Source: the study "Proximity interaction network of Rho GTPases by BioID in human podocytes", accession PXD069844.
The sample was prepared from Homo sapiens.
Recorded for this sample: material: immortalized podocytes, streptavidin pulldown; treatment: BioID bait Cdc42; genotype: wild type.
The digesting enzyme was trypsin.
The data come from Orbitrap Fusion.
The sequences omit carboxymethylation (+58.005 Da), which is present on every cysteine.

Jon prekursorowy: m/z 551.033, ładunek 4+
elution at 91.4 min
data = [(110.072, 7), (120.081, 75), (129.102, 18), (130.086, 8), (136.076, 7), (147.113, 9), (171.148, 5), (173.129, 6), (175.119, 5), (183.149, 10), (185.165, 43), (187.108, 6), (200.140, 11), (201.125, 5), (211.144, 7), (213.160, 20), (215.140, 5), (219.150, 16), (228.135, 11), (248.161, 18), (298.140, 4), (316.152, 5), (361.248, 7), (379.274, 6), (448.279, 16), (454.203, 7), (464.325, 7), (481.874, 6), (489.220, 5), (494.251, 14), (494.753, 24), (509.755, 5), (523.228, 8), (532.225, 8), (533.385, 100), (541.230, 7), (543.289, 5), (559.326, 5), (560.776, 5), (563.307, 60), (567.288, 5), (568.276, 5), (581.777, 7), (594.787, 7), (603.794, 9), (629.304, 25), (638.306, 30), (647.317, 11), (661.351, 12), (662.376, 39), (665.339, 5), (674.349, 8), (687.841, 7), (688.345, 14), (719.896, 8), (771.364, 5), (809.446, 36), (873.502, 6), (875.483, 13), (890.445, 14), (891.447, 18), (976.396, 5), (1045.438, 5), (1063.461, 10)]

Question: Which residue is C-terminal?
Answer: K, lysine.

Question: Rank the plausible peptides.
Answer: LVSN[Deamidated]HSLHETSSVFVDSLTK [0.90]

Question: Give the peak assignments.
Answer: Imm-F 120.081, y_5+ 563.307, a_2+ 185.165, y_6+ 662.376, y_7+ 809.446, b_12-H2O++ 638.306, b_2+ 213.160, y_2+ 248.161, y_1-H2O+ 129.102, y_4+ 448.279, b_12++ 647.317, b_11++ 603.794, y_1+ 147.113, y_1-NH3+ 130.086, b_11-H2O++ 594.787, y_3+ 361.248, Imm-H 110.072, b_13-H2O++ 687.841, internal SL-CO 173.129, internal VS 187.108, internal LT 215.140, internal SL 201.125, b_9++ 509.755, internal DSL 316.152, internal DSL-H2O 298.140

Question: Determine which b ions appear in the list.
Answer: b2, b9, b11 and b12.

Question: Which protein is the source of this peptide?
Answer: Filamin-A (FLNA, P21333), residues 2521 to 2540.

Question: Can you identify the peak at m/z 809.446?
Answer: m/z 809.446 is identified as y_7+, representing the last 7 residues (FVDSLTK), charge 1+.